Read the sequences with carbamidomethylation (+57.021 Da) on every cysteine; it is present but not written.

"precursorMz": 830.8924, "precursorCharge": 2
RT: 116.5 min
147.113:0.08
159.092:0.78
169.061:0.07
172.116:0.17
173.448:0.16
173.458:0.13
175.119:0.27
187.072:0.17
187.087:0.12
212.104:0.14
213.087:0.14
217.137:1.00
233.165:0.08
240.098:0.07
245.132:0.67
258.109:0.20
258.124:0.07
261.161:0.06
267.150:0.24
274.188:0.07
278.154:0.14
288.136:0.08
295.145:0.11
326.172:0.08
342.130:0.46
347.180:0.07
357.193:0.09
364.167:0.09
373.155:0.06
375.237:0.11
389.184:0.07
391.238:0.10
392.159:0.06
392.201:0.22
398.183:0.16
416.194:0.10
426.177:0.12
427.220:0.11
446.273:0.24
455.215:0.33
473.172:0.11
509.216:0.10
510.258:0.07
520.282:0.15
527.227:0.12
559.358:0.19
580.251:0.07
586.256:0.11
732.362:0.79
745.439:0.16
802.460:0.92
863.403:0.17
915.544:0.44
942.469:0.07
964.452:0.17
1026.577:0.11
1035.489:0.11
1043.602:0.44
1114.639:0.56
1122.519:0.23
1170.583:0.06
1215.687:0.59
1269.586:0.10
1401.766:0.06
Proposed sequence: MLFFSATMPDEIMK (confidence 99%)
Theoretical neutral mass: 1659.7711 Da | Intensity explained: 37% | Bonds covered: 11 of 13 | Protein match: RNA helicase (HMPREF0397_1226, D5RDE1) | Taxon: Fusobacterium nucleatum | Residues the ladder does not order: M1-L2, P9-D10
Identified fragments: 147.113 = y1 +K, 278.154 = y2 +M, 391.238 = y3 +I, 520.282 = y4 +E, 732.362 = y6 +PD, 863.403 = y7 +M, 964.452 = y8 +T, 1035.489 = y9 +A, 1122.519 = y10 +S, 1269.586 = y11 +F, 245.132 = b2 +ML, 392.201 = b3 +F, 217.137 = a2, 342.130 = internal-PDE, 455.215 = internal-PDEI, 473.172 = internal-MPDE, 586.256 = internal-PDEIM
Probable co-eluting peptide: EGAWTAQLGWIATVR (2+), giving 175.119 = y1, 187.072 = b2, 258.109 = b3, 274.188 = y2, 375.237 = y3, 446.273 = y4, 559.358 = y5, 745.439 = y6, 802.460 = y7, 915.544 = y8, 1043.602 = y9, 1114.639 = y10, 1215.687 = y11, 1401.766 = y12

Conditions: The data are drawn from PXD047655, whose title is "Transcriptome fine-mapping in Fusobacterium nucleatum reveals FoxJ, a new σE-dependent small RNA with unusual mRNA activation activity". Taxon: Fusobacterium nucleatum subsp. nucleatum ATCC 23726. Recorded for this sample: strain: ATCC 23726; material: cells; genome: NZ_CP028109.1. Enzyme used for proteolysis: trypsin. Note that the data were acquired on Orbitrap Fusion with HCD fragmentation.